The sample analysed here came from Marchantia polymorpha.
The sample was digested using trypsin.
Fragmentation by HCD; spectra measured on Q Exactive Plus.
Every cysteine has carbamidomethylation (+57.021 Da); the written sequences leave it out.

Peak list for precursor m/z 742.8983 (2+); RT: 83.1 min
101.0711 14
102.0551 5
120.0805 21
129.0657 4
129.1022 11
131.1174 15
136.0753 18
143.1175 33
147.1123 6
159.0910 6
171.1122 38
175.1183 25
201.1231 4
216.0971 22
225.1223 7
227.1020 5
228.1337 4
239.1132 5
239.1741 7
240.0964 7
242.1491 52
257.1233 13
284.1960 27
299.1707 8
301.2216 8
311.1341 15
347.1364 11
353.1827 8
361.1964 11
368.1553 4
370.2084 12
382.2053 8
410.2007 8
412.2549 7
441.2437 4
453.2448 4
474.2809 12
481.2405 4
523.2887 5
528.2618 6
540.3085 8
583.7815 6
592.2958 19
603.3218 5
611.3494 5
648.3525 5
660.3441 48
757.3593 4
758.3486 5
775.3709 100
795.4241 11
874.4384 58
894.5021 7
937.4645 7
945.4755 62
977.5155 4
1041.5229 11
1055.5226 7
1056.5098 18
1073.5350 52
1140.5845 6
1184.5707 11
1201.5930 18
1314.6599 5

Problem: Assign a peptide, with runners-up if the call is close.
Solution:
#1 GILQQAVN[Deamidated]GELWR 99%

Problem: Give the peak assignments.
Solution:
101.07: imm. Q
102.06: imm. E
143.12: a2
159.09: imm. W
171.11: b2
175.12: y1
242.15: LQ internal
257.12: QQ internal
284.20: b3
299.17: QAV internal
361.20: y2
370.21: LQQ internal
412.25: b4
441.24: LQQA internal
474.28: y3
523.29: b5-NH3
528.26: y9-H2O++
540.31: b5
592.30: y10-H2O++
603.32: y4
611.35: b6
660.34: y5
757.36: y6-H2O
758.35: y6-NH3
775.37: y6
874.44: y7
945.48: y8
1055.52: y9-H2O
1056.51: y9-NH3
1073.54: y9
1184.57: y10-NH3
1201.59: y10